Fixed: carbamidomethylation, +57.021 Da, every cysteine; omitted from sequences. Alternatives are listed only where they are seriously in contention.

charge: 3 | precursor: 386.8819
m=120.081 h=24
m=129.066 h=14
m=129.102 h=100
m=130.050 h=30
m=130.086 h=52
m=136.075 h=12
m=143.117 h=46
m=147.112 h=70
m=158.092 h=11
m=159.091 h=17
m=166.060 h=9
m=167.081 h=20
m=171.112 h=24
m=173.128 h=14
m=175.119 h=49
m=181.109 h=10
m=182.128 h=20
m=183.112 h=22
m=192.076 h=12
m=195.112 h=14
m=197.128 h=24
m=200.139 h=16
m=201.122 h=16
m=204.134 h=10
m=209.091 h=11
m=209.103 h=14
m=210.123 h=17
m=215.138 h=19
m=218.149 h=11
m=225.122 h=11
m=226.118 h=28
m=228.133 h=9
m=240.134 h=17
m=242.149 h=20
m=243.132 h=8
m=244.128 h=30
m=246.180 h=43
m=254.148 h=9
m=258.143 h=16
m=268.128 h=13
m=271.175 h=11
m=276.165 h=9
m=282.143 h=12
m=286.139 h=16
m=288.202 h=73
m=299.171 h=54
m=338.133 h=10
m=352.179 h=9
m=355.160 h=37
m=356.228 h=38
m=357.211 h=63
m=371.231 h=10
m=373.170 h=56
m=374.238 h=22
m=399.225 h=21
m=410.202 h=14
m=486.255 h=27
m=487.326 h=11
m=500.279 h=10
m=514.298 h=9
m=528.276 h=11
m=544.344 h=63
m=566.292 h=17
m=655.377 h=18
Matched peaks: 147.112 y_1 +K, 246.180 y_2 +V, 374.238 y_3 +Q, 487.326 y_4 +L, 544.344 y_5 +G, 244.128 b_2 +DK, 373.170 b_3 +E, 486.255 b_4 +L, 129.102 y_1-H2O, 130.086 y_1-NH3, 356.228 y_3-H2O, 357.211 y_3-NH3, 655.377 y_6-H2O, 226.118 b_2-H2O, 355.160 b_3-H2O, 299.171 internal GLQ
What it could be:
* DKELEGLQVK: very high
Modified residues: none; Chemical formula: C50H87N13O18; Theoretical neutral mass: 1157.6292 Da; Mass error: -4.6 ppm; Bonds covered: 8 of 9; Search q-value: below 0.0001; From protein: Alpha-taxilin (Txlna, Q6PAM1); Residues: 454-463; Species: Mus musculus; Residues the ladder does not order: D1-K2

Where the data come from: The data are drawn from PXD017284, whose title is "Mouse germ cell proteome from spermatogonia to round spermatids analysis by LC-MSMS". The sample was prepared from Mus musculus. Conditions of this sample: material: male germ cells; fraction: fraction 1. The sample was digested using trypsin. Fragment spectra were generated by HCD and measured on Q Exactive HF.